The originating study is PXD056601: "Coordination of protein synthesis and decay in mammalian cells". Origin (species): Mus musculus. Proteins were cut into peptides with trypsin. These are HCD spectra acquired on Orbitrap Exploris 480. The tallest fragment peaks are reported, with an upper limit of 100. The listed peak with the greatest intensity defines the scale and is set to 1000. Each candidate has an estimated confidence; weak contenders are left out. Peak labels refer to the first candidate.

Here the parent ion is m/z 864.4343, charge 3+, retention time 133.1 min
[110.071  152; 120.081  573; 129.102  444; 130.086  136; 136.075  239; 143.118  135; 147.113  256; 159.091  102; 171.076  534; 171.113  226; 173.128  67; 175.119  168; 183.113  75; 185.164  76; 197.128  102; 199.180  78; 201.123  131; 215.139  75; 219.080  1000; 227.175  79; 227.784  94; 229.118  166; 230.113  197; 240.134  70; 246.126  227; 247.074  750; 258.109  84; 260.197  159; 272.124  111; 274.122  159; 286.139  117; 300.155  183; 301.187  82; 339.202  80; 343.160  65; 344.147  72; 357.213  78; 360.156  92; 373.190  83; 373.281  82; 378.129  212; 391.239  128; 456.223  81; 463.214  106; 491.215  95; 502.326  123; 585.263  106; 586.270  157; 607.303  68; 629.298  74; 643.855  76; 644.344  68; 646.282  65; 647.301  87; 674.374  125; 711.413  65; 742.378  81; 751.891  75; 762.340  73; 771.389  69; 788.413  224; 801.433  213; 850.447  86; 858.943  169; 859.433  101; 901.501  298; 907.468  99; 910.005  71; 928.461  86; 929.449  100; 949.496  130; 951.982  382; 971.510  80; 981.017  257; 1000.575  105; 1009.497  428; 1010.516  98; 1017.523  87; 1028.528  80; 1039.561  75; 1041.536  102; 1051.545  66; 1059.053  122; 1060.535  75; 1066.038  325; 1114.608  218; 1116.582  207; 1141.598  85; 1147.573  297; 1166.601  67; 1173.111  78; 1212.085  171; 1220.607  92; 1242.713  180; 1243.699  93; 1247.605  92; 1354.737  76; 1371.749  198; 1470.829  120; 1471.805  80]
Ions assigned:
120.081: imm(F)
129.102: y1-18
130.086: y1-17
147.113: y1
219.080: a2
247.074: b2
260.197: y2
272.124: internal-DGV
286.139: internal-LDG
339.202: internal-VEK-18
344.147: internal-DDL
357.213: internal-VEK
360.156: b3
373.281: y3
378.129: internal-FDD
491.215: internal-FDDL
502.326: y4
674.374: y6
771.389: y7-17
788.413: y7
901.501: y8
907.468: y16^2
981.017: y17^2
1000.575: y9
1059.053: y19^2
1114.608: y10
1116.582: y20^2
1173.111: y21^2
1242.713: y11
1354.737: y12-17
1371.749: y12
1470.829: y13
Best match: DMLDGVFDDLVEKNVLNGDELLK (0.99)
Modifications: none | Molecular formula: C113H183N27O40S | Calculated monoisotopic mass: 2590.2836 Da | Precursor mass error: -1.0 ppm | Matched intensity: 44% | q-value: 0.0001 | Protein: Caspase-12 (Casp12, O08736) | Position in protein: 21-43 | Observed mass: 2590.281 Da | Stretches of unproven order: D1-M2, G5-V6, D8-L10, G18-D19